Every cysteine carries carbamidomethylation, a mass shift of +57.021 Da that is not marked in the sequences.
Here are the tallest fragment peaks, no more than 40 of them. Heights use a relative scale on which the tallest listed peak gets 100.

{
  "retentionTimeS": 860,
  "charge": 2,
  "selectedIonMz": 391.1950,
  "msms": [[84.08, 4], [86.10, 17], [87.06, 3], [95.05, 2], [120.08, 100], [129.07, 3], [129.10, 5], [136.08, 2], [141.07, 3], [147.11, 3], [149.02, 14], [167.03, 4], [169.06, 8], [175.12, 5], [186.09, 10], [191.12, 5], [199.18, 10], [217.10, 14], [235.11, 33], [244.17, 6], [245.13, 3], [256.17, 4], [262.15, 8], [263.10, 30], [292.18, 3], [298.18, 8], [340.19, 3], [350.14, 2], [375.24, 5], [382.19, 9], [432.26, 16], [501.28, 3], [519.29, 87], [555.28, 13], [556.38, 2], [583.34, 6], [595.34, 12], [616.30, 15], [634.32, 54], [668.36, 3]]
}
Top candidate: FDSGLSR (secure, 99%)
Modifications: none | Chemical formula: C33H52N10O12 | Calculated monoisotopic mass: 780.3766 Da | Bond coverage: 6 of 6 | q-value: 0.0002 | Order not shown by the fragments: none
Assigned peaks:
86.10  imm. L/I
120.08  imm. F
175.12  y1
235.11  a2
245.13  y2-NH3
262.15  y2
263.10  b2
350.14  b3
375.24  y3
382.19  precursor-H2O 2+
432.26  y4
501.28  y5-H2O
519.29  y5
616.30  y6-H2O
634.32  y6

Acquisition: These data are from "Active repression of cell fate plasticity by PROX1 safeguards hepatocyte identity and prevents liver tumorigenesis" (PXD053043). Organism: Mus musculus. Recorded for this sample: strain: C57BL/6N; extract: nuclear lysate immunoprecipitation. enzyme=trypsin. Fragmentation was carried out by HCD, with Orbitrap Exploris 480 as the instrument.